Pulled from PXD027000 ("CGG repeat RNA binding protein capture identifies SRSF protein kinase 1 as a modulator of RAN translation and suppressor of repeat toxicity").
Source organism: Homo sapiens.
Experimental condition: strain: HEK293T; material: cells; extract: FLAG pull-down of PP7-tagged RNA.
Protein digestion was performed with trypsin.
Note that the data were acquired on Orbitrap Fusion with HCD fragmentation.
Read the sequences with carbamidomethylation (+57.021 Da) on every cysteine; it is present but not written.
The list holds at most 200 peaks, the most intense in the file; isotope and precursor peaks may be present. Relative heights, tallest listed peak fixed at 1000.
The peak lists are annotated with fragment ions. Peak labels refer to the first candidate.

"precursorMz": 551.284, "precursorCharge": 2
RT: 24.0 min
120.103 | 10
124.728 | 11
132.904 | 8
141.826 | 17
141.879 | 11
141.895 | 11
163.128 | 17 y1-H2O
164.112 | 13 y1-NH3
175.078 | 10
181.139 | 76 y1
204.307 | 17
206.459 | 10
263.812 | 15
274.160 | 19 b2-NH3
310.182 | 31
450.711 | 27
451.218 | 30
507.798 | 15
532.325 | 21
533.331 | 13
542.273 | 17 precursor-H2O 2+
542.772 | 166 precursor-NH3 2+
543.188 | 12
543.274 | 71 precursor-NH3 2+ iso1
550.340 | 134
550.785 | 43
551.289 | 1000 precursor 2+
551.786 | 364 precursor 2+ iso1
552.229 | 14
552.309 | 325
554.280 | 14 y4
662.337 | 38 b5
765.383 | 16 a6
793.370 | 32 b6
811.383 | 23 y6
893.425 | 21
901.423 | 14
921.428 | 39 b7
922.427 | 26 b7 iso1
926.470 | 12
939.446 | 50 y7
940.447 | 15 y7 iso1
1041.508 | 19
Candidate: R(+6)QQENMQR(+6)
Match confidence: 99%
PTMs: a heavy SILAC label on R1 and a heavy SILAC label on R8
Theoretical neutral mass: 1100.5548 Da
Share of listed intensity explained: 70%
Cleavages seen: 6 of 7
Protein: Eukaryotic translation initiation factor 3 subunit H (EIF3H, O15372)
Protein's organism: Homo sapiens
Observed mass: 1100.553 Da
Order taken from the database: Q3-E4